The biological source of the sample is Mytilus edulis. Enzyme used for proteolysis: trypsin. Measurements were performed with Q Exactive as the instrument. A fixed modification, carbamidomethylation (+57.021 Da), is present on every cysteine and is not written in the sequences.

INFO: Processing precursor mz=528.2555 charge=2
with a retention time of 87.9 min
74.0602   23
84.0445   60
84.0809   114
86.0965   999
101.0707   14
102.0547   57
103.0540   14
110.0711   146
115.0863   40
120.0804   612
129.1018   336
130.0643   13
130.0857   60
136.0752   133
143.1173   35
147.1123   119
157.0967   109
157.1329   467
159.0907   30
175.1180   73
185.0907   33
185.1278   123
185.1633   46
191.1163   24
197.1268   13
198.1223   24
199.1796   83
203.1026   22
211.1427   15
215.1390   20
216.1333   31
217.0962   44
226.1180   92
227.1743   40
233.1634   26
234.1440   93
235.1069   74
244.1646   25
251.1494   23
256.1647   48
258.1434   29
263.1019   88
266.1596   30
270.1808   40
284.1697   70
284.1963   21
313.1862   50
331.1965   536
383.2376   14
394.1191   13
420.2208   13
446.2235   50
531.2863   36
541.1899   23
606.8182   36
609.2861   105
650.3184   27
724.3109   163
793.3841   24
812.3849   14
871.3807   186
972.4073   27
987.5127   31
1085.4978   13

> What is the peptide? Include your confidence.
ALFDYDPSK (confident, 99%)

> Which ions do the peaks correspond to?
84.0809  Imm-K-NH3
86.0965  Imm-L/I
120.0804  Imm-F
129.1018  y1-H2O+
130.0857  y1-NH3+
136.0752  Imm-Y
147.1123  y1+
157.0967  int PS-CO
157.1329  a2+
185.0907  int PS
185.1278  b2+
216.1333  y2-H2O+
234.1440  y2+
235.1069  int FD-CO
263.1019  int FD
313.1862  y3-H2O+
331.1965  y3+
446.2235  y4+
541.1899  int FDYD
609.2861  y5+
724.3109  y6+
871.3807  y7+

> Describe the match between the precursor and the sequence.
Taking 528.2558 as the calculated m/z, the error equals -0.6 ppm.

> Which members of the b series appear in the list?
b2.